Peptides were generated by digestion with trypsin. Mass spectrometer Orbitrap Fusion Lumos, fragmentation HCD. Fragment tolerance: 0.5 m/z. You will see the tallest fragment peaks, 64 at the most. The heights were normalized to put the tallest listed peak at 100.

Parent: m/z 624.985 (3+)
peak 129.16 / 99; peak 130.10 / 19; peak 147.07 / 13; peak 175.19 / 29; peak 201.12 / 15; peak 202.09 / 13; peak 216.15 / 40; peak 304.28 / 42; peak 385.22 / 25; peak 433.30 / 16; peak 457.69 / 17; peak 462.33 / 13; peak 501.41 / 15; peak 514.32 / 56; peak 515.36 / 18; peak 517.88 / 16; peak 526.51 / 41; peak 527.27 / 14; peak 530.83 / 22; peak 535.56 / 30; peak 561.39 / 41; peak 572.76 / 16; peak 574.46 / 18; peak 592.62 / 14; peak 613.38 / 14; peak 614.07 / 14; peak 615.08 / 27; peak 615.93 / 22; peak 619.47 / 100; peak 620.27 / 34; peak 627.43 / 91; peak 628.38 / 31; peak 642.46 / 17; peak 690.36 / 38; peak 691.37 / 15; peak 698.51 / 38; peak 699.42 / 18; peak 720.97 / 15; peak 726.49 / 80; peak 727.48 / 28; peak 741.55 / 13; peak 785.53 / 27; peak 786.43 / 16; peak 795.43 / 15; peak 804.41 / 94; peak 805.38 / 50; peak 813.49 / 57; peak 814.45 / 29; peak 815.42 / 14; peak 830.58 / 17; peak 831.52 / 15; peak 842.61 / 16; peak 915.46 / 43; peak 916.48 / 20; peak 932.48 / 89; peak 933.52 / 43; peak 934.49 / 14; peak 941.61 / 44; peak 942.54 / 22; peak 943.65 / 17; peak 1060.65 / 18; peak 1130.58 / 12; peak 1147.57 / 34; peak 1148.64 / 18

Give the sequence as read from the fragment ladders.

Precursor m/z 624.985 at 3+ works out to 1871.933 Da neutral mass.

y ladder (C-terminus first), start = water + proton (19.018):
y1 175.19: +156.17 = R
y2 304.28: +129.09 = E
y3 433.30: +129.02 = E
y4 561.39: +128.09 = K/Q
y5 690.36: +128.97 = E
y6 804.41: +114.05 = N
y7 932.48: +128.07 = K/Q
y8 1060.65: +128.17 = K/Q
y9 1147.57: +86.92 = S
What remains between the final y ion and the whole peptide (MH+)? 725.37 = a stretch of undetermined residues

With a proton (1.007) as the starting point, the b ladder from the N-terminus reads:
b? 385.22: +384.21 = a stretch of undetermined residues
b? 514.32: +129.10 = E
b? 627.43: +113.11 = L/I
b? 726.49: +99.06 = V
b? 813.49: +87.00 = S
b? 941.61: +128.12 = K/Q

So far the sequence reads [384.21 Da]ELVS(K/Q)(K/Q)NE(K/Q)EER, with masses in place of the unread parts. Mass does not tell L from I, so L stands for either.

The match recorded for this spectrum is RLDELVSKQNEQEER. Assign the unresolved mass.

RLD accounts for the 384.21 gap (calc. 384.212).
Total: 1871.934 Da calculated, 1871.933 Da from the precursor.

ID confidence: 0.99
Assignments: y1 (175.19); y2 (304.28); y3 (433.30); y4 (561.39); y5 (690.36); y6 (804.41); y7 (932.48); y8 (1060.65); y8^2 (530.83); y9 (1147.57); y9^2 (574.46); b3 (385.22); b4 (514.32); b5 (627.43); b6 (726.49); b7 (813.49); b8 (941.61); b9^2 (535.56); b10^2 (592.62); b12^2 (720.97); b13^2 (785.53); y9-17 (1130.58); b8-18^2 (462.33); b9-18^2 (526.51); a1 (129.16); b4 13C (515.36); b5 13C (628.38); y5 13C (691.37); b6 13C (727.48); y6 13C (805.38); b7 13C (814.45); y7 13C (933.52); b8 13C (942.54); y9 13C (1148.64)